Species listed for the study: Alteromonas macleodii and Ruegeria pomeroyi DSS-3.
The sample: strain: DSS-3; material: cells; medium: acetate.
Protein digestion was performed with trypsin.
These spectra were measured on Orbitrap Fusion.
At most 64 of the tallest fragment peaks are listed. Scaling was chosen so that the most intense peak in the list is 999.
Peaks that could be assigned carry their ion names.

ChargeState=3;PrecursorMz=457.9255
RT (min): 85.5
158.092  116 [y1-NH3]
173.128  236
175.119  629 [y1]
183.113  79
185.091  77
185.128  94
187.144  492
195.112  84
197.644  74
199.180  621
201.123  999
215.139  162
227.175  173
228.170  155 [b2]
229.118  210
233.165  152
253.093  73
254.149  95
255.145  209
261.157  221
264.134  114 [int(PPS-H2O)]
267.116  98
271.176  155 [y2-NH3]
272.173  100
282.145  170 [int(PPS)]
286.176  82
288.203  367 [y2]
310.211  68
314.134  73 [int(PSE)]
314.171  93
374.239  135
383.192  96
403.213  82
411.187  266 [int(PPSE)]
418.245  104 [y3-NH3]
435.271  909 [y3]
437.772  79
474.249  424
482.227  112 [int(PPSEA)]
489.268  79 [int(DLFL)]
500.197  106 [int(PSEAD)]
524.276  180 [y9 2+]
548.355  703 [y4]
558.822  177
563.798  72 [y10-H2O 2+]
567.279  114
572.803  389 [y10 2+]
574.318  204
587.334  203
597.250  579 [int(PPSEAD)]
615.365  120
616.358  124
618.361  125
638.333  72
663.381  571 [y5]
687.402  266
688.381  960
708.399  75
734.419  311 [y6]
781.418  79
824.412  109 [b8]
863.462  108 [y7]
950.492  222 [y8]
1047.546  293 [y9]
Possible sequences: {"VKPPSEADLFLR": "confident, 99%"}
Modified residues: none
Calculated monoisotopic mass: 1370.7558 Da
Mass error: -0.8 ppm
Matched intensity: 47%
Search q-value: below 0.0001
Protein match: Bacterial type II/III secretion system protein (SPO3087, Q5LNW6)
Location: 433-444
Taxon: Ruegeria pomeroyi
Observed mass: 1370.755 Da
Residues whose order the peaks leave open: V1-K2
Likely interfering peptide: LITIAMPR (2+), giving 227.175 = b2, 272.173 = y2, 403.213 = y3, 474.249 = y4, 587.334 = y5, 688.381 = y6